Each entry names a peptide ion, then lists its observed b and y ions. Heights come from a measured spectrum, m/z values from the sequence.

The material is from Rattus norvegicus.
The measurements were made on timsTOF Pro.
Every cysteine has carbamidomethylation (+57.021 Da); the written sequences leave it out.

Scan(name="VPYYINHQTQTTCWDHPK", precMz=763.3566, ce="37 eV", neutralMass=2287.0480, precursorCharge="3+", moz=[1273.563,1116.547,1094.997,1071.479,1046.471,1044.457,964.939,943.409,883.407,842.361,769.844,701.314,673.330,523.255,496.251,381.224], h=[17.43,39.45,100.00,11.01,66.99,22.02,56.88,33.03,84.42,39.45,44.95,68.80,82.57,38.53,20.18,51.37], label=["y10","b9","y17++","b17++","y16++","y8","y15++","y7","y14++","y6","y12++","y11++","b11++","b4","y4","y3"])

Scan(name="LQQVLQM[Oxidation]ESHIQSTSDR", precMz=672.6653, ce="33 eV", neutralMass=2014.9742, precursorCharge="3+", moz=[1030.491,951.952,943.459,887.923,823.894,806.400,774.360,726.369,717.818,710.420,693.316,653.788,580.271,565.258,515.749,478.226,469.277,370.208,242.150], h=[58.40,82.32,83.20,85.84,59.28,79.64,81.40,100.00,80.52,33.62,32.74,94.68,75.24,52.20,69.04,42.48,34.52,76.12,61.08], label=["y9","y16++","y8","y15++","y14++","y7","y13++","b12++","y12++","b6","y6","y11++","y10++","y5","y9++","y4","b4","b3","b2"])

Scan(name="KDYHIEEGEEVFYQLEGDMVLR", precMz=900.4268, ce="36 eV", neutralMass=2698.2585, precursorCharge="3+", moz=[1639.728,1476.664,1370.677,1263.081,1230.527,1223.609,1206.539,1157.004,1101.485,1091.484,1060.546,1033.971,1021.972,1005.460,972.442,940.939,932.487,915.421,884.397,864.419,820.367,819.403,786.378,738.836,735.376,690.360,685.842,665.302,657.336,633.339,615.767,612.308,551.246,544.251,530.776,518.312,387.271,288.203,272.629], h=[9.17,23.14,37.55,27.51,25.76,4.80,35.38,35.38,18.33,20.09,34.06,15.28,36.25,20.96,36.25,32.74,39.75,30.57,100.00,25.76,62.89,76.86,23.14,43.68,41.48,96.48,56.35,34.94,41.48,22.71,33.62,28.83,35.38,21.40,54.15,39.75,44.53,35.82,41.48], label=["b13","b12","y11","b21++","b10","y10","b20++","b19++","b9","b18++","y9","b17++","y17++","b16++","b8","b15++","y8","b7","b14++","y14++","b13++","y7","b6","b12++","y12++","y6","y11++","b11++","b5","y5","b10++","y10++","b9++","b4","y9++","y4","y3","y2","b4++"])

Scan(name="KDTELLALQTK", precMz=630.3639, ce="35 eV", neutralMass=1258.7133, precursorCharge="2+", moz=[1131.626,1016.599,884.509,786.508,771.425,700.388,673.424,587.304,560.340,489.303,474.219,376.219,345.177,248.160,244.129], h=[7.69,82.03,30.76,43.58,53.86,58.11,60.69,39.31,55.57,41.02,41.02,100.00,58.11,30.76,64.94], label=["y10","y9","b8","y7","b7","b6","y6","b5","y5","y4","b4","y3","b3","y2","b2"])

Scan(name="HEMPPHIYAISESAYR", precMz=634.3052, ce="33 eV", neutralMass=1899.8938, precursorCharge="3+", moz=[1172.595,1076.498,1059.510,896.447,825.410,817.903,752.383,746.848,729.314,712.326,703.332,655.330,625.294,595.295,592.255,538.753,503.234,496.251,495.202,421.703,409.219,398.149,365.160,267.109], h=[17.88,19.20,60.25,52.29,22.52,69.53,39.06,61.57,46.36,49.66,100.00,33.76,5.96,71.53,44.36,50.98,39.75,58.94,25.83,30.47,22.52,44.36,52.98,43.70], label=["y10","b9","y9","y8","y7","y14++","y13++","b13++","b6","y6","b12++","y11++","y5","b10++","b5","b9++","b8++","y4","b4","b7++","y3","b3","b6++","b2"])